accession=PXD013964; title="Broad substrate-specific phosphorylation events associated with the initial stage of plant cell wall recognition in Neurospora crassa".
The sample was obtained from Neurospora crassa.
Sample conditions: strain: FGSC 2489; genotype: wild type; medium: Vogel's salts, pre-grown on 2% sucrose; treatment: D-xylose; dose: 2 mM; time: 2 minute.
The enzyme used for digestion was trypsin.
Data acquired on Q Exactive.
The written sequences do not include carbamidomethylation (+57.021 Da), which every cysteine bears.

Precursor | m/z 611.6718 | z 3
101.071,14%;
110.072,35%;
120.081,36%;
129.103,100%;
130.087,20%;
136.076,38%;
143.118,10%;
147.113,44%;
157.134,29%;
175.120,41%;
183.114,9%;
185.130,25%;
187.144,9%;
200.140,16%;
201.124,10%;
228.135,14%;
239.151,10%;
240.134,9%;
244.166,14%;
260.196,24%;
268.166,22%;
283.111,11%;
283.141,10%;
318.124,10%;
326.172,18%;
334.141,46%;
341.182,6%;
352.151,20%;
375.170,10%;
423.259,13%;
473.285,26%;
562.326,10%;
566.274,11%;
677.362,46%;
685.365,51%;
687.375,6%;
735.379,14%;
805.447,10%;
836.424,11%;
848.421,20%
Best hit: VNQKPTAAFAKPGQTFK (60%)
Assignments:
* 101.071 = Imm-Q
* 120.081 = Imm-F
* 129.103 = y1-H2O+
* 130.087 = y1-NH3+
* 147.113 = y1+
* 326.172 = b6-NH3++
* 677.362 = y6+
* 805.447 = y7+